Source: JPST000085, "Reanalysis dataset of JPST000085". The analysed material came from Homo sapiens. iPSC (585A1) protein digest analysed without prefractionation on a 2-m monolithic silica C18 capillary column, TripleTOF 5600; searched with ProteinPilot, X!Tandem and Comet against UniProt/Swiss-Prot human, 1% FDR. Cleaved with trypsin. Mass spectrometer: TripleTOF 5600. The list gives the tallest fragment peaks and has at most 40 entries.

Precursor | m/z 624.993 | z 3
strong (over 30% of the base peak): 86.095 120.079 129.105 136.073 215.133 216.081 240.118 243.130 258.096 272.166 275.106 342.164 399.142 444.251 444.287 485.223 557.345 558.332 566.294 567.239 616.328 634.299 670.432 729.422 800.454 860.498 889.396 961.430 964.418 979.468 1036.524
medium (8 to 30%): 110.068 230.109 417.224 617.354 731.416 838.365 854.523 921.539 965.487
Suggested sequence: IEESDQGPYAIILAPTR 0.90
Modified residues: none
Molecular formula: C83H133N21O28
Calculated monoisotopic mass: 1871.9629 Da
Matched intensity: 31%
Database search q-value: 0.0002
Protein match: Probable ATP-dependent RNA helicase DDX23 (DDX23, Q9BUQ8)
Organism: Homo sapiens
Measured neutral mass: 1871.957 Da
Residues whose order the peaks leave open: I1-E2, E3-I11, A14-R17
Labelled peaks: imm. L/I at 86.095, imm. Y at 136.073, b2 at 243.130, y4 at 444.251, y5 at 557.345, internal PYAII at 558.332, y6 at 670.432, b8-H2O at 838.365